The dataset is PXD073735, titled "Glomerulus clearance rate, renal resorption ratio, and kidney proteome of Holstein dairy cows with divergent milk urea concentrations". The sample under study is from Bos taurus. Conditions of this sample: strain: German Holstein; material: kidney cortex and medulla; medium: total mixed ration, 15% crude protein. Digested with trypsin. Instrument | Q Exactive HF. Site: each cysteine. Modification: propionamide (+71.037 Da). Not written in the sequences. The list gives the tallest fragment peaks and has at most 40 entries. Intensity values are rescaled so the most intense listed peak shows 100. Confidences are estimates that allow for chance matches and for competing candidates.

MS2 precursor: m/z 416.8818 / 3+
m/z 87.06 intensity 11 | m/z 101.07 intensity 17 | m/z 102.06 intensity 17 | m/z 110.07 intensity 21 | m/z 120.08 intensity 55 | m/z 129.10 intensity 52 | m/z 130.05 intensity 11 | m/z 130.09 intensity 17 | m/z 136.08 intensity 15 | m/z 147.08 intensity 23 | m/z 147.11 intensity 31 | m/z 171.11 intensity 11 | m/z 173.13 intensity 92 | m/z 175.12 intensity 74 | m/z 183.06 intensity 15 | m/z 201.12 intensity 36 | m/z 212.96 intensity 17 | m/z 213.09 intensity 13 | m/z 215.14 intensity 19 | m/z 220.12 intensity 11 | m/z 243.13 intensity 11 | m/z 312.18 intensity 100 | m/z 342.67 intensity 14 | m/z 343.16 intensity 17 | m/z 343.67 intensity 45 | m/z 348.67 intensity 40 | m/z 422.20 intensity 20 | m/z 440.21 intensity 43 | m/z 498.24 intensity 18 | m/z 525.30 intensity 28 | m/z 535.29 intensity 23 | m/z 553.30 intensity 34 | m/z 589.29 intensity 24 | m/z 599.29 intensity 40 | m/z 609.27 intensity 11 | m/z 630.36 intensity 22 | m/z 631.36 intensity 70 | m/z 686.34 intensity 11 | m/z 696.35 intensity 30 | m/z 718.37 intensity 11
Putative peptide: PPSASLPTADHR, probability 99%
Modifications: none; Formula: C53H85N17O18; Calculated monoisotopic mass: 1247.6258 Da; Precursor error: -1.8 ppm; Explained intensity: 40%; Species: Bos taurus; Peptide ends: one end was not made by the enzyme
Assigned peaks: 110.07 is imm. H, 175.12 is y(1), 312.18 is y(2), 348.67 is y(6)²⁺, 422.20 is b(5)-H2O, 440.21 is b(5), 498.24 is y(4), 525.30 is a(6), 535.29 is b(6)-H2O, 553.30 is b(6), 599.29 is y(5), 696.35 is y(6)